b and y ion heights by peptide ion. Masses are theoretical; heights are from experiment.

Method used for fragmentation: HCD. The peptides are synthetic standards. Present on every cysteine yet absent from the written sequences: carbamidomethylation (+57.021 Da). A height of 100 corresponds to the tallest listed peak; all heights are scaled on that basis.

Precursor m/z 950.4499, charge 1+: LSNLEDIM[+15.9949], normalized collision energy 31
166.053, 95.02 [y1+]
201.123, 15.00 [b2+]
279.137, 56.98 [y2+]
315.166, 100.00 [b3+]
394.164, 20.00 [y3+]
428.250, 39.99 [b4+]
523.207, 10.00 [y4+]
557.293, 20.00 [b5+]
636.291, 10.00 [y5+]
672.320, 66.02 [b6+]

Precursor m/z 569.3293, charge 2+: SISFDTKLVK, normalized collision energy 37
147.113, 37.99 [y1+]
201.123, 100.00 [b2+]
246.181, 17.00 [y2+]
288.155, 20.00 [b3+]
294.708, 1.00 [y5++]
352.221, 4.00 [y6++]
359.265, 24.00 [y3+]
425.755, 12.00 [y7++]
469.271, 21.00 [y8++]
487.360, 16.00 [y4+]
525.813, 2.00 [y9++]
550.251, 2.00 [b5+]
588.408, 43.99 [y5+]
651.298, 2.00 [b6+]
703.435, 50.00 [y6+]
779.393, 1.00 [b7+]
850.503, 24.00 [y7+]
892.477, 5.00 [b8+]
937.535, 93.99 [y8+]

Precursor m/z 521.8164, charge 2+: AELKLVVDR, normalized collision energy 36
175.119, 30.00 [y1+]
201.087, 35.01 [b2+]
290.146, 4.00 [y2+]
314.171, 4.00 [b3+]
365.235, 12.00 [y6++]
389.214, 15.00 [y3+]
421.777, 5.00 [y7++]
442.266, 2.00 [b4+]
486.298, 2.00 [y8++]
488.283, 47.00 [y4+]
555.350, 7.00 [b5+]
601.367, 100.00 [y5+]
654.419, 1.00 [b6+]
729.462, 39.99 [y6+]
842.546, 22.00 [y7+]

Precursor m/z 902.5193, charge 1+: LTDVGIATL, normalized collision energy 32
132.102, 3.00 [y1+]
215.139, 26.00 [b2+]
233.150, 28.00 [y2+]
304.187, 9.00 [y3+]
330.166, 77.00 [b3+]
417.271, 3.00 [y4+]
429.234, 14.00 [b4+]
474.292, 4.00 [y5+]
486.256, 100.00 [b5+]
599.340, 29.00 [b6+]
670.377, 17.00 [b7+]
771.425, 7.00 [b8+]

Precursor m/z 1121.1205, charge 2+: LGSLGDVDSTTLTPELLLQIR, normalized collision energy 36
171.113, 21.00 [b2+]
175.119, 26.00 [y1+]
258.145, 45.00 [b3+]
288.203, 12.00 [y2+]
371.229, 3.00 [b4+]
416.262, 16.00 [y3+]
428.250, 3.00 [b5+]
529.346, 18.99 [y4+]
543.277, 14.00 [b6+]
642.346, 3.00 [b7+]
642.430, 14.00 [y5+]
755.514, 24.00 [y6+]
757.373, 4.00 [b8+]
844.405, 1.00 [b9+]
884.556, 3.00 [y7+]
981.609, 100.00 [y8+]
1082.657, 47.00 [y9+]
1195.741, 27.00 [y10+]
1296.789, 31.01 [y11+]
1397.836, 17.00 [y12+]
1484.868, 25.00 [y13+]
1599.895, 26.00 [y14+]
1698.964, 7.00 [y15+]
1813.991, 3.00 [y16+]
1871.012, 5.00 [y17+]

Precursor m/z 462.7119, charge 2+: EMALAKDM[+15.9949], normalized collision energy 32
166.053, 39.99 [y1+]
261.090, 15.00 [b2+]
281.080, 32.01 [y2+]
297.152, 9.00 [y5++]
332.127, 6.00 [b3+]
409.175, 48.00 [y3+]
480.212, 100.00 [y4+]
516.249, 1.00 [b5+]
593.296, 32.01 [y5+]
664.333, 37.99 [y6+]

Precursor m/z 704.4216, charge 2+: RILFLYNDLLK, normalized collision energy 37
147.113, 26.00 [y1+]
260.197, 18.01 [y2+]
270.192, 2.00 [b2+]
373.281, 4.00 [y3+]
383.277, 5.00 [b3+]
488.308, 2.00 [y4+]
518.285, 5.00 [b8++]
530.345, 11.00 [b4+]
643.429, 29.00 [b5+]
806.492, 14.00 [b6+]
920.535, 5.00 [b7+]
1035.562, 100.00 [b8+]
1148.646, 16.00 [b9+]
1261.730, 5.00 [b10+]